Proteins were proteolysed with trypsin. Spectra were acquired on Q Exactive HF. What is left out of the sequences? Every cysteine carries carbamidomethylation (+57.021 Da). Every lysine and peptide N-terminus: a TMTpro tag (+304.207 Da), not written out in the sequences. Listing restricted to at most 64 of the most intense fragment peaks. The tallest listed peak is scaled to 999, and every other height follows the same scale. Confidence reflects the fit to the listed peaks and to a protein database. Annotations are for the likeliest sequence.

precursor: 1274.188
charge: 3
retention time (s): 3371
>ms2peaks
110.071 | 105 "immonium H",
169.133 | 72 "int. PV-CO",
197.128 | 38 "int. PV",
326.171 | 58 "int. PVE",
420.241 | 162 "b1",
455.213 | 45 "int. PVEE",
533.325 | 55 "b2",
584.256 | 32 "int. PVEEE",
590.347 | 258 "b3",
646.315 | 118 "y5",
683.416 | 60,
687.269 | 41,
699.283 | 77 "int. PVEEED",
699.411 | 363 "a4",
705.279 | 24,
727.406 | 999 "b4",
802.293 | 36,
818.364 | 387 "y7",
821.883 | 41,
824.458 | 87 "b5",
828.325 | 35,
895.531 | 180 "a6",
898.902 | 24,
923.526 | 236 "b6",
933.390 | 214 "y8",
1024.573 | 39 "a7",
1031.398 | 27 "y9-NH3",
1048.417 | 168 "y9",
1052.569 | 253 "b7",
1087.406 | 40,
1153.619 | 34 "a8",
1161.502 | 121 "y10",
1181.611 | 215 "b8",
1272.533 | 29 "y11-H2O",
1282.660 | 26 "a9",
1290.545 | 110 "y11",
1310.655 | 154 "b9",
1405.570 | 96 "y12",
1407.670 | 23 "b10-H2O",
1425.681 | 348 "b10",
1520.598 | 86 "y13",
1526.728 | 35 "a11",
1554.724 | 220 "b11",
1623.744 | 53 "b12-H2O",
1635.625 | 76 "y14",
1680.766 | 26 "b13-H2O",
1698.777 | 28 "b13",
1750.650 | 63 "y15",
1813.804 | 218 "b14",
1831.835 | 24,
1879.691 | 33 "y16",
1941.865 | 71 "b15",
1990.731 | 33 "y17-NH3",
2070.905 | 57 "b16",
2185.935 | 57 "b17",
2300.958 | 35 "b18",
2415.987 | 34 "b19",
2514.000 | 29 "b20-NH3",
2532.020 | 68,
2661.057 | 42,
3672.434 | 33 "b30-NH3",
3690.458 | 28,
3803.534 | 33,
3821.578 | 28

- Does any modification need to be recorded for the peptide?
  Negative.

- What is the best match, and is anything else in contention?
  DLGHPVEEEDESGDQEDDDDELDDGDRDQDI
Confidence: very strong
Lower-ranked matches: none found

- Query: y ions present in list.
  y5, y7, y8, y9, y10, y11, y12, y13, y14, y15 and y16.

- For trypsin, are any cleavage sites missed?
  1 (after R27).